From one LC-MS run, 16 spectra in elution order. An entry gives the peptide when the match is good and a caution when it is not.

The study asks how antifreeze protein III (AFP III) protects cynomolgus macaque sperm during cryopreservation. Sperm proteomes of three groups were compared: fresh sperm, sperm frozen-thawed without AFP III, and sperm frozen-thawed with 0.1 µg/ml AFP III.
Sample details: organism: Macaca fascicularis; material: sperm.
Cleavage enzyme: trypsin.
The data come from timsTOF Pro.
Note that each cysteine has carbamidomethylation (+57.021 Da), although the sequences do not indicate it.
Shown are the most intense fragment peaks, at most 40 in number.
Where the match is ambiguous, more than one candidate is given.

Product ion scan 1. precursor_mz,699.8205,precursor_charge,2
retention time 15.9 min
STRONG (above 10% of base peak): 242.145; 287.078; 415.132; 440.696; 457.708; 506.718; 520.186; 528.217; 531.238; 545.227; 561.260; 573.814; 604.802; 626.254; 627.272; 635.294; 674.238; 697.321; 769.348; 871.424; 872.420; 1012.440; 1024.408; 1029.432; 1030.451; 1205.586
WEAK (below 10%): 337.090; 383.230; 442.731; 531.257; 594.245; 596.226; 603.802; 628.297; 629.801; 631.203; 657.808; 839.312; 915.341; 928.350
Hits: unidentified

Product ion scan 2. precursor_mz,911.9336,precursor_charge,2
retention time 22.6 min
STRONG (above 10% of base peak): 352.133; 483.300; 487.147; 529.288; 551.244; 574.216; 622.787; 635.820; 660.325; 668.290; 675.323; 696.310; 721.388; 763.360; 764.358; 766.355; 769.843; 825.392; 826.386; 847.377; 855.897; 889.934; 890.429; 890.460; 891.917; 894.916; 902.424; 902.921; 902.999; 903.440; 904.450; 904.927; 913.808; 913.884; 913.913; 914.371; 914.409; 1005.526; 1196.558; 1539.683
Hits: none found

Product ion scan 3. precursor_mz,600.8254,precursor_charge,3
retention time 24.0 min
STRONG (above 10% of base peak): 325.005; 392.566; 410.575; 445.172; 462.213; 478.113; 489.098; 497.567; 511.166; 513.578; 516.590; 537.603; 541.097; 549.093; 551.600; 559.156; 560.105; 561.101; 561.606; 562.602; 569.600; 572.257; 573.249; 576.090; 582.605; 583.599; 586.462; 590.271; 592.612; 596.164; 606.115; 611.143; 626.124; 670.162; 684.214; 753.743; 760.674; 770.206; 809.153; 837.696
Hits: no confident match

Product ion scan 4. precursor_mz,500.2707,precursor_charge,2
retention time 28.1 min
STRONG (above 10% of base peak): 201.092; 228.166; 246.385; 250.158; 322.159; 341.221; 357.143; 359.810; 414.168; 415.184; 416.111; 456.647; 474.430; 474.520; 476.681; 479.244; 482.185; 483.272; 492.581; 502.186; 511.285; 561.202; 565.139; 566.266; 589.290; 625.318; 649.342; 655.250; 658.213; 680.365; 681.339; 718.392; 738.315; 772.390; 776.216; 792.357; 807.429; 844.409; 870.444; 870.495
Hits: not identified

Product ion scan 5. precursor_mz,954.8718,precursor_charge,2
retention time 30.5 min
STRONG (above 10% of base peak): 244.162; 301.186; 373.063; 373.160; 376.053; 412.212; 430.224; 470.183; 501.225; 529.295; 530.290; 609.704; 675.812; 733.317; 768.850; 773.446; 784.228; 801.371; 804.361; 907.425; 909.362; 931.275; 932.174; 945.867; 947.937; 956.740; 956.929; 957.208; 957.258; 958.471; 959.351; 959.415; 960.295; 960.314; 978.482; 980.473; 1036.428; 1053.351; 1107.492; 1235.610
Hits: unassigned

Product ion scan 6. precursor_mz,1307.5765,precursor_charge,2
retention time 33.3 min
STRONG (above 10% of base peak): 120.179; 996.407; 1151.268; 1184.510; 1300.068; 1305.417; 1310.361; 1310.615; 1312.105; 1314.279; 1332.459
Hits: unidentified

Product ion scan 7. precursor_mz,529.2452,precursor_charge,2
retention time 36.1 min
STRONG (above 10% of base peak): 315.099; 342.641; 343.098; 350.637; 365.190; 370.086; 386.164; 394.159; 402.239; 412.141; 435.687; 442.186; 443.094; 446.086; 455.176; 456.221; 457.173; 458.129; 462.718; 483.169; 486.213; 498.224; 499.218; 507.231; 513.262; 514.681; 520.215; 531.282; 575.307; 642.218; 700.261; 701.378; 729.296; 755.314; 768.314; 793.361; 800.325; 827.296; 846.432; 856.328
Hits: no peptide assigned

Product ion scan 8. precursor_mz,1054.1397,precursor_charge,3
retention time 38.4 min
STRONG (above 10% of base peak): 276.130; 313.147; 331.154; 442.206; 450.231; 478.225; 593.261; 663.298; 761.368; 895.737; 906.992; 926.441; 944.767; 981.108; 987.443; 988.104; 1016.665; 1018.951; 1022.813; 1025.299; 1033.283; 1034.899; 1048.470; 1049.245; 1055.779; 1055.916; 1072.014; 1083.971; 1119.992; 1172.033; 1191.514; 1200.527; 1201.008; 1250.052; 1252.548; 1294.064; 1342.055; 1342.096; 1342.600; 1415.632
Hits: no peptide assigned

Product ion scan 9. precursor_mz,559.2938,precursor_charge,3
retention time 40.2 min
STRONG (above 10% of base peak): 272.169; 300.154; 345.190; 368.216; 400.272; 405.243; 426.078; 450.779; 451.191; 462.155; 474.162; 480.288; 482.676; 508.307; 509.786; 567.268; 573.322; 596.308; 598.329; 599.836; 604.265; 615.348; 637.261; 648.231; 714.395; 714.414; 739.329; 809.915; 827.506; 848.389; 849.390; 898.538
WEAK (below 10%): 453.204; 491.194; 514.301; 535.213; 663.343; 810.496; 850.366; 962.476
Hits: none found

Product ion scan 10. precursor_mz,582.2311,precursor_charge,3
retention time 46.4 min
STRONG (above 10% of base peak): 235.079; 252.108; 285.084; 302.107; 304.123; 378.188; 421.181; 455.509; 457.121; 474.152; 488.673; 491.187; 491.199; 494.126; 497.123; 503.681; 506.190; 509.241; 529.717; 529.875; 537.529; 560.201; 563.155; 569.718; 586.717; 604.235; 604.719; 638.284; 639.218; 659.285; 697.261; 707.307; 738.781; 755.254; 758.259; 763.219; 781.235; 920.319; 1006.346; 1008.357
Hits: unknown

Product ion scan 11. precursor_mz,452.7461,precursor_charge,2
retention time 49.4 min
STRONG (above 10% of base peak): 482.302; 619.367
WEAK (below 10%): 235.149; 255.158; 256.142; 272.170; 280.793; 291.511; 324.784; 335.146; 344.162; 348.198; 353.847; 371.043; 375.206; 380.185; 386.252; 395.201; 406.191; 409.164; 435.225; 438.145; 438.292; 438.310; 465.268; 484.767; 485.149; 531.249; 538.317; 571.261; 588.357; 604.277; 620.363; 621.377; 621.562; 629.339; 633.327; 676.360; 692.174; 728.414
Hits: unidentified

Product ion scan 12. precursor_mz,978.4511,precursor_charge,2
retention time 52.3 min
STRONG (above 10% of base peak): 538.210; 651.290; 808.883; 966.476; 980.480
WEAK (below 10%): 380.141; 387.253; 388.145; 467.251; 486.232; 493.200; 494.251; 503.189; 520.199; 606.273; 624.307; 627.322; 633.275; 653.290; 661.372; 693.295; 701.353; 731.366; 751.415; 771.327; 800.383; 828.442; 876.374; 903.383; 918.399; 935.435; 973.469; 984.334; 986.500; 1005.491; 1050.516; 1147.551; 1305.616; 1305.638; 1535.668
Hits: unassigned

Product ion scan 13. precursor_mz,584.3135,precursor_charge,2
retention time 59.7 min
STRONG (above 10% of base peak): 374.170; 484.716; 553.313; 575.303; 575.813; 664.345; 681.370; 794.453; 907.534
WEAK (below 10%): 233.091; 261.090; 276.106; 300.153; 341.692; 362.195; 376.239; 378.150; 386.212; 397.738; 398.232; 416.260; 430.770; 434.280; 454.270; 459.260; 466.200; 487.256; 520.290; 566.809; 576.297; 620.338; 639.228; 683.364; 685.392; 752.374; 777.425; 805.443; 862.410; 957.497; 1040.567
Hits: none found

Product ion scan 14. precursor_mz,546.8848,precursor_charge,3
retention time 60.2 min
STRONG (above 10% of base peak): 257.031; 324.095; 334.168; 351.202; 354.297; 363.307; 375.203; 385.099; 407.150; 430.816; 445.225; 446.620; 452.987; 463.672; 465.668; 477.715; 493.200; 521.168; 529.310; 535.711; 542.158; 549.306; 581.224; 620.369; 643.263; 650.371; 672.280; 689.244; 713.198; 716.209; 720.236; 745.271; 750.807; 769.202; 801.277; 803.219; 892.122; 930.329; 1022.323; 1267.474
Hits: no reliable match

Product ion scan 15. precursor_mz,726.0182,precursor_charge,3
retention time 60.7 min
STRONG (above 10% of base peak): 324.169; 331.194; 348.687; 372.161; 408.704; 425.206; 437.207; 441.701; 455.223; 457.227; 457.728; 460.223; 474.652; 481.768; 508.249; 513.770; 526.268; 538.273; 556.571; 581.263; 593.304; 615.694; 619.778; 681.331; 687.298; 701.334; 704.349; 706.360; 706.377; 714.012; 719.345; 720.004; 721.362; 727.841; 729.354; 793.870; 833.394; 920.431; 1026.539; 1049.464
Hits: unassigned

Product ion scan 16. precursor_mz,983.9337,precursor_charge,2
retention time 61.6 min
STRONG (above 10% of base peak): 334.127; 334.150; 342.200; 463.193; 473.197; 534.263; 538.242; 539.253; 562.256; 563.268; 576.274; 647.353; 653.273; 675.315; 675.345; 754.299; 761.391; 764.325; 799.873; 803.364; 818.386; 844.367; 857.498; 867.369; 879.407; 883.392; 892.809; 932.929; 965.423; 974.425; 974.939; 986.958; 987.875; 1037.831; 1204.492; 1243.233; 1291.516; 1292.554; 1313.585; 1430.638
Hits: unidentified